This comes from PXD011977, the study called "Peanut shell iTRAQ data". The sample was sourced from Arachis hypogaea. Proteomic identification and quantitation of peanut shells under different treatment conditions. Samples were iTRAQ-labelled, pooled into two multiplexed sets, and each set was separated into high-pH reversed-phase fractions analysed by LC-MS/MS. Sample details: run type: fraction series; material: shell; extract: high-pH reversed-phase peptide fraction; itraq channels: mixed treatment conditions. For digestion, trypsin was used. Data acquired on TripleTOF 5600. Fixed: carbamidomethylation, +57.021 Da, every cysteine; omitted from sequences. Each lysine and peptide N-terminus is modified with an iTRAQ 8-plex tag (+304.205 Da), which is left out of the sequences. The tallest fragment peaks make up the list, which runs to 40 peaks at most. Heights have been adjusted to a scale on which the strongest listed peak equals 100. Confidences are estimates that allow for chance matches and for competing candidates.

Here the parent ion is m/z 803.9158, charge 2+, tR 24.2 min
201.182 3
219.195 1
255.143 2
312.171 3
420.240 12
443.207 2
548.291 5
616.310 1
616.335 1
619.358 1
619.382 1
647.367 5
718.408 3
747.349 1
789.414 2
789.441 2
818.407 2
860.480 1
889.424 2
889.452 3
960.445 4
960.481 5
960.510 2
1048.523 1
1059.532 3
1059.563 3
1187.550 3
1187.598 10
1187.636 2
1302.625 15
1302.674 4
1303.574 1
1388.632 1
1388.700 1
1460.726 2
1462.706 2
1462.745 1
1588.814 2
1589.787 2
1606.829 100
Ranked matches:
- DQVAAAMGVMGPR: 0.99
Modified residues: only the fixed ones
Elemental formula: C60[13C]7H115N20[15N]O20S2
Mass error: -6.4 ppm
Share of listed intensity explained: 74%
Observed mass: 1605.817 Da
Order taken from the database: V9-R13
Peaks accounted for:
255.143 y2-NH3
312.171 y3-NH3
420.240 b1
443.207 y4-NH3
548.291 b2
616.335 y6
619.382 a3
647.367 b3
718.408 b4
789.441 b5
818.407 y8
860.480 b6
889.452 y9
960.481 y10
1048.523 b8
1059.532 y11
1187.598 y12
1606.829 parent